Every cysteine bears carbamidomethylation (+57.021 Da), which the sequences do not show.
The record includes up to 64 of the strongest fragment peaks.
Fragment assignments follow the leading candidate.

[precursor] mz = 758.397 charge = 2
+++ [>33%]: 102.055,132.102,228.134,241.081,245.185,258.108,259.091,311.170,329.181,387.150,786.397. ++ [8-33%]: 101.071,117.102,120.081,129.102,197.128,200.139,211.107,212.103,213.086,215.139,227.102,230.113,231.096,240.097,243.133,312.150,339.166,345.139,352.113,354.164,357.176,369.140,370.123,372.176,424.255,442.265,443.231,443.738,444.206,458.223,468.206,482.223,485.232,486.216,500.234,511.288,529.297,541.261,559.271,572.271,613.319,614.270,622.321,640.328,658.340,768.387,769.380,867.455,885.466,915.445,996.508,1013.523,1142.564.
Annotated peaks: {"132.102": "y(1) +L", "245.185": "y(2) +L", "228.134": "b(2) +VQ", "329.181": "b(3) +T", "442.265": "b(4) +L", "529.297": "b(5) +S", "658.340": "b(6) +E", "786.397": "b(7) +Q", "885.466": "b(8) +V", "1013.523": "b(9) +Q", "1142.564": "b(10) +E", "613.319": "y(5)-H2O", "211.107": "b(2)-NH3", "311.170": "b(3)-H2O", "424.255": "b(4)-H2O", "511.288": "b(5)-H2O", "640.328": "b(6)-H2O", "768.387": "b(7)-H2O", "867.455": "b(8)-H2O", "200.139": "a(2)", "197.128": "int. TL-H2O", "212.103": "int. QT-H2O", "215.139": "int. TL", "230.113": "int. QT", "231.096": "int. EE-CO", "240.097": "int. EQ-H2O", "241.081": "int. EE-H2O", "243.133": "int. EL", "258.108": "int. EQ", "259.091": "int. EE", "339.166": "int. EQV-H2O", "345.139": "int. SEQ", "354.164": "int. EEL-H2O", "357.176": "int. EQV", "369.140": "int. QEE-H2O", "372.176": "int. EEL", "387.150": "int. QEE", "444.206": "int. SEQV", "458.223": "int. LSEQ", "485.232": "int. EQVQ", "486.216": "int. VQEE", "500.234": "int. QEEL", "101.071": "imm Q", "102.055": "imm E"}
Sequence: VQTLSEQVQEELL
Confidence: confident
PTMs: none | Chemical formula: C65H110N16O25 | Monoisotopic mass: 1514.7828 Da | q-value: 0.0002 | Source protein: Apolipoprotein E (APOE, P02649) | Precursor neutral mass: 1514.779 Da

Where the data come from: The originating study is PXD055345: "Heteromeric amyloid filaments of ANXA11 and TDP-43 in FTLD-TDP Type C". Biological source: Homo sapiens. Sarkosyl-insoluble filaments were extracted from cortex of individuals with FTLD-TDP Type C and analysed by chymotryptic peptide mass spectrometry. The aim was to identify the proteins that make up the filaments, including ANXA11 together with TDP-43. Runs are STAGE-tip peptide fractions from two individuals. Experimental condition: material: prefrontal cortex, sarkosyl-insoluble filament extract; clinical group: FTLD-TDP type C; extract: sarkosyl-insoluble, chymotrypsin digest; fraction: 1. Enzymatic digestion was performed using chymotrypsin. The mass spectrometer used was Q Exactive Plus, with HCD as the fragmentation method.